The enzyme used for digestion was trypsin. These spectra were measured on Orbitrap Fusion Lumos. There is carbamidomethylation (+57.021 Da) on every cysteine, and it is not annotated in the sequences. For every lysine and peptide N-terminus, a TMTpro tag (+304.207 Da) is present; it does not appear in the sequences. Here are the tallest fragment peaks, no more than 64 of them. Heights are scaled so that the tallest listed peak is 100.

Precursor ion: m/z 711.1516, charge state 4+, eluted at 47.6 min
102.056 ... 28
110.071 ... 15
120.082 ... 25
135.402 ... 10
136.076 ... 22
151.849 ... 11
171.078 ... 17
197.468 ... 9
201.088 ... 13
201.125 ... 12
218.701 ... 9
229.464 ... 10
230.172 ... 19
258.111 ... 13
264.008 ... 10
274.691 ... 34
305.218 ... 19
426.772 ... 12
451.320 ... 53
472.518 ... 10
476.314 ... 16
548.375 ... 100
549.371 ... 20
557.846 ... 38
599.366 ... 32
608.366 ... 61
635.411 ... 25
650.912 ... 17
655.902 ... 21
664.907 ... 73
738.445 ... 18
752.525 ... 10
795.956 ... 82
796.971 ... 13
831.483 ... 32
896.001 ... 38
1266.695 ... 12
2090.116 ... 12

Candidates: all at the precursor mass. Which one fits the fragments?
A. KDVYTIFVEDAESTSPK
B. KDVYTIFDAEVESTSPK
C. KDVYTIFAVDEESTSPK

B
b and y ions matched to peaks: 10 for A, 13 for B and 10 for C.

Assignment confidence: 0.99
Fragment ions: 102.056 (imm. E); 120.082 (imm. F); 136.076 (imm. Y); 201.088 (int(AE)); 274.691 (y2^2+); 305.218 (tag ion); 426.772 (b2^2+); 451.320 (y1); 476.314 (b3^2+); 548.375 (y2); 557.846 (b4^2+); 599.366 (b5-18^2+); 608.366 (b5^2+); 635.411 (y3); 655.902 (b6-18^2+); 664.907 (b6^2+); 738.445 (b7^2+); 795.956 (b8^2+); 831.483 (b9^2+); 896.001 (b10^2+)